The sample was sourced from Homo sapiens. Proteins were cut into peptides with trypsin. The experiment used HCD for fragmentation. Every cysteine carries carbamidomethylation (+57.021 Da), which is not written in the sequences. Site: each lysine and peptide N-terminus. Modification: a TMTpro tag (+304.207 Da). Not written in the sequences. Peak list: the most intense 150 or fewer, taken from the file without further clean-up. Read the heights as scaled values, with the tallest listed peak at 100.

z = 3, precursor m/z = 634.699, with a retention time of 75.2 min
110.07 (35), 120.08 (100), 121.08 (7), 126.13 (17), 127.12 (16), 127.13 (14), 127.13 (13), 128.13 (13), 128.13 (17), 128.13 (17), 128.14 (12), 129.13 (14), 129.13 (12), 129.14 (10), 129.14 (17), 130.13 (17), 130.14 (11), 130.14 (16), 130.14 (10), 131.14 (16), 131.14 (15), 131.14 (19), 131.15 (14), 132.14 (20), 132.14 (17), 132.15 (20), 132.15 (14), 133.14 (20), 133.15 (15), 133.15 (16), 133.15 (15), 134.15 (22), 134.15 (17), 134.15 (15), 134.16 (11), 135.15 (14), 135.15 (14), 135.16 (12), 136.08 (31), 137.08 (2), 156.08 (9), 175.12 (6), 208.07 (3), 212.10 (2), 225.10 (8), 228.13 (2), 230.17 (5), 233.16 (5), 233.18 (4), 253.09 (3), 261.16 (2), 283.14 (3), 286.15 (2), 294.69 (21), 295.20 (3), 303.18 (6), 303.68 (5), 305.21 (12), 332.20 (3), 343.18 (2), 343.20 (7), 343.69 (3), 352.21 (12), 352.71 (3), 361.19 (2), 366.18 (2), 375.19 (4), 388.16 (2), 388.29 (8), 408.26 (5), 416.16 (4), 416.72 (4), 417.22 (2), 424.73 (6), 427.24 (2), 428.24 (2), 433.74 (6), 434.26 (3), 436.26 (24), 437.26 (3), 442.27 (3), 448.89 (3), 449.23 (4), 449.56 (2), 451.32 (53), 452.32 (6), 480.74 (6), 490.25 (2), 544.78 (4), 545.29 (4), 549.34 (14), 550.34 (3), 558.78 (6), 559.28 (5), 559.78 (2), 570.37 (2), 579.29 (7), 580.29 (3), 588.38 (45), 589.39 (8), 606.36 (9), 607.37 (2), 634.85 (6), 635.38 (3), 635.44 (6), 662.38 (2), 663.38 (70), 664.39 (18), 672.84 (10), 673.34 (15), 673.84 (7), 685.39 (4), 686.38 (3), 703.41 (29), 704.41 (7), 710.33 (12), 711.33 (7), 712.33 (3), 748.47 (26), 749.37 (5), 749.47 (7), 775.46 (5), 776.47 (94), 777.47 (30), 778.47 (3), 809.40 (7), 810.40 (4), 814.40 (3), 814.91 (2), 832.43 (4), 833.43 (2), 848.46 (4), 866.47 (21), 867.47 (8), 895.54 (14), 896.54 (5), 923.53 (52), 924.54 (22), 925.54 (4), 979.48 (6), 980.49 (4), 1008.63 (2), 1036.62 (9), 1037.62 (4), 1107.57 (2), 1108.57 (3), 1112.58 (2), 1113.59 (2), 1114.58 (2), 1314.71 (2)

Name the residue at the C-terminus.
K, that is, lysine.

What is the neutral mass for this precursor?
1901.075 Da; that is (m/z − 1.00728) times 3.

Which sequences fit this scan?
MIGGLFIYN[Deamidated]HK
Est. probability: 0.99

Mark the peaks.
451.32  y1
588.38  y2
294.69  y2 2+
703.41  y3
352.21  y3 2+
866.47  y4
433.74  y4 2+
436.26  b1
549.34  b2
606.36  b3
663.38  b4
776.47  b5
923.53  b6
1036.62  b7
1314.71  b9
570.37  y2-H2O
685.39  y3-H2O
686.38  y3-NH3
343.69  y3-NH3 2+
848.46  y4-H2O
408.26  a1
748.47  a5
895.54  a6
1008.63  a7
225.10  int N[Deamidated]H-CO
228.13  int IGG
233.16  int LF-CO
253.09  int N[Deamidated]H
261.16  int LF
416.16  int YN[Deamidated]H
110.07  immonium H
120.08  immonium F
136.08  immonium Y
305.21  cleaved tag
126.13  tag reporter
127.12  tag reporter
127.13  tag reporter
127.13  tag reporter
128.13  tag reporter
128.13  tag reporter
128.13  tag reporter
128.14  tag reporter
129.13  tag reporter
129.13  tag reporter
129.14  tag reporter
129.14  tag reporter
130.13  tag reporter
130.14  tag reporter
130.14  tag reporter
130.14  tag reporter
131.14  tag reporter
131.14  tag reporter
131.14  tag reporter
131.15  tag reporter
132.14  tag reporter
132.14  tag reporter
132.15  tag reporter
132.15  tag reporter
133.14  tag reporter
133.15  tag reporter
133.15  tag reporter
133.15  tag reporter
134.15  tag reporter
134.15  tag reporter
134.15  tag reporter
134.16  tag reporter
135.15  tag reporter
135.15  tag reporter
135.16  tag reporter
121.08  immonium F iso1
137.08  immonium Y iso1
295.20  y2 2+ iso1
352.71  y3 2+ iso1
437.26  b1 iso1
452.32  y1 iso1
550.34  b2 iso1
589.39  y2 iso1
607.37  b3 iso1
664.39  b4 iso1
704.41  y3 iso1
749.47  a5 iso1
777.47  b5 iso1
778.47  b5 iso2
867.47  y4 iso1
896.54  a6 iso1
924.54  b6 iso1
925.54  b6 iso2
1037.62  b7 iso1